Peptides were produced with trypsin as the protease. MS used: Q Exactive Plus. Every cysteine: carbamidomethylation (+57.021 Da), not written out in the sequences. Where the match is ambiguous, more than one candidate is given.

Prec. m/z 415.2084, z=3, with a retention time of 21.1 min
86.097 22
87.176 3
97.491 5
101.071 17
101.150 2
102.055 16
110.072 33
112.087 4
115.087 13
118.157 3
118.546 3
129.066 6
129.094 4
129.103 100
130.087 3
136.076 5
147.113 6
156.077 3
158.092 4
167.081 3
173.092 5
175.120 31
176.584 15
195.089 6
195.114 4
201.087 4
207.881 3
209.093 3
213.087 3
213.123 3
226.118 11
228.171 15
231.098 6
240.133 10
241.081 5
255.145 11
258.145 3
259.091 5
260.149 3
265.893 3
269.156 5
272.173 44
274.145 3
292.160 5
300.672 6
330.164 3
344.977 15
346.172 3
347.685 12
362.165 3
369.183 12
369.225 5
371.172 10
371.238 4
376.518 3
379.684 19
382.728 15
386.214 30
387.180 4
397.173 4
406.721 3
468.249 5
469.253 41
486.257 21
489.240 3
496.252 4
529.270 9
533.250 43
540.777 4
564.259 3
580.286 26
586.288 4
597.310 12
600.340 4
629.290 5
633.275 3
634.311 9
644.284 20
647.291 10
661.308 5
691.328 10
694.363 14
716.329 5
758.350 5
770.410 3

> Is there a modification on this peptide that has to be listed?
The answer is yes: oxidation on M7.

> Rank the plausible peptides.
VKEEPQM[Oxidation]NPR [0.98]

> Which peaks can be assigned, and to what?
immonium Q (101.071), immonium E (102.055), immonium R-NH3 (112.087), y1-NH3 (158.092), y1 (175.120), b2 (228.171), y2-NH3 (255.145), y2 (272.173), b5 2+ (292.160), y6-CH4SO 2+ (347.685), y6-NH3 2+ (371.172), y6 2+ (379.684), y3 (386.214), b4-H2O (468.249), y4-CH4SO (469.253), b4 (486.257), y4 (533.250), y9-NH3 2+ (564.259), y5-CH4SO (597.310), y5-NH3 (644.284), y5 (661.308), y6-CH4SO (694.363)

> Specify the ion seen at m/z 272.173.
Ion y2 is the peak at m/z 272.173: the last 2 residues (PR), charge 1+.

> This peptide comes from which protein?
Box C/D snoRNA protein 1 (Znhit6, Q3UFB2), residues 190 to 199.